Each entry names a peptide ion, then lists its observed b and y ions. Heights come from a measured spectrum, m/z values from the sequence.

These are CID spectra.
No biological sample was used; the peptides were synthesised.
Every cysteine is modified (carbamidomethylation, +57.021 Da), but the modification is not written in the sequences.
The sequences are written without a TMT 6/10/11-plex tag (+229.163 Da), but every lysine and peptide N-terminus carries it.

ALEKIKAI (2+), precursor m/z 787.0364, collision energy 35
1. 301.207|10% "b1"
2. 414.291|7% "b2"
3. 450.800|5% "b4++"
4. 507.342|5% "b5++"
5. 515.873|24% "y5++"
6. 543.334|15% "b3"
7. 560.397|20% "y3"
8. 580.394|5% "y6++"
9. 636.936|20% "y7++"
10. 673.481|32% "y4"
11. 685.971|100% "b6++"
12. 721.489|54% "b7++"
13. 900.592|17% "b4"
14. 1013.676|17% "b5"
15. 1030.739|20% "y5"
16. 1159.781|10% "y6"
17. 1272.865|12% "y7"

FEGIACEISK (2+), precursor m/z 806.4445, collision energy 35
1. 376.276|28% "y1"
2. 377.239|30% "b1"
3. 463.308|54% "y2"
4. 506.281|67% "b2"
5. 563.303|45% "b3"
6. 576.392|55% "y3"
7. 676.387|71% "b4"
8. 705.434|22% "y4"
9. 747.424|50% "b5"
10. 865.465|54% "y5"
11. 907.455|16% "b6"
12. 936.502|100% "y6"
13. 1036.497|52% "b7"
14. 1049.586|13% "y7"
15. 1106.608|91% "y8"
16. 1149.581|47% "b8"
17. 1235.650|49% "y9"
18. 1236.613|31% "b9"

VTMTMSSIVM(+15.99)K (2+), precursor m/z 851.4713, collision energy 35
1. 329.239|50% "b1"
2. 376.276|100% "y1"
3. 430.286|50% "b2"
4. 622.380|50% "y3"
5. 662.374|50% "b4"
6. 793.415|100% "b5"
7. 822.496|50% "y5"
8. 1080.563|50% "b8"
9. 1141.616|50% "y8"
10. 1179.631|100% "b9"
11. 1326.667|50% "b10"
12. 1373.704|100% "y10"

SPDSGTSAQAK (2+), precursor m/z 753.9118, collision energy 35
1. 317.202|26% "b1"
2. 367.224|1% "y5++"
3. 376.276|26% "y1"
4. 414.255|1% "b2"
5. 417.748|2% "y6++"
6. 446.258|2% "y7++"
7. 447.313|19% "y2"
8. 489.775|2% "y8++"
9. 529.282|89% "b3"
10. 547.288|2% "y9++"
11. 575.371|12% "y3"
12. 595.814|17% "y10++"
13. 616.314|8% "b4"
14. 646.409|20% "y4"
15. 673.335|9% "b5"
16. 733.441|30% "y5"
17. 774.383|5% "b6"
18. 834.488|8% "y6"
19. 861.415|8% "b7"
20. 891.510|8% "y7"
21. 932.452|7% "b8"
22. 978.542|100% "y8"
23. 1060.511|14% "b9"
24. 1093.569|5% "y9"
25. 1131.548|13% "b10"
26. 1190.621|50% "y10"

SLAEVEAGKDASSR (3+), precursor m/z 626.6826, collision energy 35
1. 262.151|2% "y2"
2. 317.202|5% "b1"
3. 349.183|1% "y3"
4. 420.220|60% "y4"
5. 430.286|7% "b2"
6. 446.756|1% "y6++"
7. 475.267|2% "y7++"
8. 501.323|9% "b3"
9. 510.785|44% "y8++"
10. 535.247|3% "y5"
11. 575.307|3% "y9++"
12. 630.366|8% "b4"
13. 672.400|7% "b9++"
14. 689.362|2% "y11++"
15. 724.881|7% "y12++"
16. 729.434|100% "b5"
17. 765.432|10% "b11++"
18. 781.423|9% "y13++"
19. 808.948|7% "b12++"
20. 852.464|8% "b13++"
21. 858.477|18% "b6"
22. 929.514|1% "b7"
23. 949.526|1% "y7"
24. 1020.564|2% "y8"

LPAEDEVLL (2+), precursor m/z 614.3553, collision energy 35
1. 245.186|23% "y2"
2. 343.254|9% "b1"
3. 884.456|23% "b6"
4. 885.456|14% "y8"
5. 983.525|100% "b7"

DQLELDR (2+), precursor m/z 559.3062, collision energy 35
1. 175.119|30% "y1"
2. 290.146|2% "y2"
3. 345.197|34% "b1"
4. 403.230|32% "y3"
5. 473.256|13% "b2"
6. 532.273|4% "y4"
7. 586.340|16% "b3"
8. 645.357|6% "y5"
9. 715.382|62% "b4"
10. 773.415|26% "y6"
11. 828.466|17% "b5"
12. 943.493|100% "b6"

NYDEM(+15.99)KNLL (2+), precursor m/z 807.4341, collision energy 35
1. 344.213|5% "b1"
2. 507.276|5% "b2"
3. 622.303|56% "b3"
4. 628.323|12% "b6++"
5. 685.345|18% "b7++"
6. 716.487|4% "y4"
7. 741.887|100% "b8++"
8. 751.346|55% "b4"
9. 863.522|7% "y5"
10. 898.381|3% "b5"
11. 992.565|26% "y6"
12. 1107.592|5% "y7"
13. 1270.655|4% "y8"

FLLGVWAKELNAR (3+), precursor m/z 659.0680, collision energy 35
1. 246.156|3% "y2"
2. 360.199|3% "y3"
3. 377.239|32% "b1"
4. 473.283|44% "y4"
5. 480.295|6% "y6++"
6. 490.323|34% "b2"
7. 515.814|12% "y7++"
8. 602.326|15% "y5"
9. 603.407|42% "b3"
10. 608.854|35% "y8++"
11. 660.428|6% "b4"
12. 686.899|65% "y10++"
13. 743.441|35% "y11++"
14. 751.960|100% "b9++"
15. 759.497|43% "b5"
16. 799.983|74% "y12++"
17. 808.502|28% "b10++"
18. 865.524|56% "b11++"
19. 901.042|41% "b12++"
20. 945.576|10% "b6"
21. 959.584|8% "y6"
22. 1016.613|5% "b7"
23. 1030.621|10% "y7"
24. 1216.700|12% "y8"
25. 1372.790|5% "y10"
26. 1373.871|2% "b8"

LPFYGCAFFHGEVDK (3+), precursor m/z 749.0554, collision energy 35
1. 343.254|17% "b1"
2. 376.276|36% "y1"
3. 440.307|2% "b2"
4. 457.251|17% "y6++"
5. 491.303|18% "y2"
6. 530.785|4% "y7++"
7. 587.375|13% "b3"
8. 590.371|25% "y3"
9. 604.319|5% "y8++"
10. 639.838|3% "y9++"
11. 719.414|20% "y4"
12. 735.366|13% "b10++"
13. 750.439|2% "b4"
14. 763.876|17% "b11++"
15. 776.435|87% "y5"
16. 807.460|4% "b5"
17. 828.398|38% "b12++"
18. 829.895|14% "y12++"
19. 877.932|13% "b13++"
20. 903.430|4% "y13++"
21. 913.494|32% "y6"
22. 935.445|30% "b14++"
23. 951.956|100% "y14++"
24. 967.491|6% "b6"
25. 1038.528|22% "b7"
26. 1060.562|11% "y7"
27. 1185.596|23% "b8"
28. 1207.631|3% "y8"
29. 1278.668|1% "y9"
30. 1332.665|28% "b9"

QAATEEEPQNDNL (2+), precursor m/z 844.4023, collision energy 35
1. 358.229|2% "b1"
2. 429.266|2% "b2"
3. 475.215|2% "y4"
4. 500.303|5% "b3"
5. 601.351|4% "b4"
6. 700.326|68% "y6"
7. 730.393|7% "b5"
8. 829.369|7% "y7"
9. 859.436|15% "b6"
10. 958.411|2% "y8"
11. 988.478|100% "b7"
12. 1087.454|2% "y9"
13. 1188.501|3% "y10"
14. 1213.590|4% "b9"
15. 1327.633|2% "b10"
16. 1330.576|1% "y12"
17. 1442.660|2% "b11"

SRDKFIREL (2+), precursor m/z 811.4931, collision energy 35
1. 317.202|2% "b1"
2. 417.246|3% "y3"
3. 473.303|9% "b2"
4. 517.832|6% "y6++"
5. 530.330|2% "y4"
6. 546.832|3% "b5++"
7. 575.345|3% "y7++"
8. 588.330|63% "b3"
9. 603.374|6% "b6++"
10. 653.396|3% "y8++"
11. 677.398|7% "y5"
12. 681.424|49% "b7++"
13. 745.946|100% "b8++"
14. 945.588|2% "b4"
15. 1034.656|93% "y6"
16. 1092.657|2% "b5"
17. 1149.683|14% "y7"
18. 1205.741|4% "b6"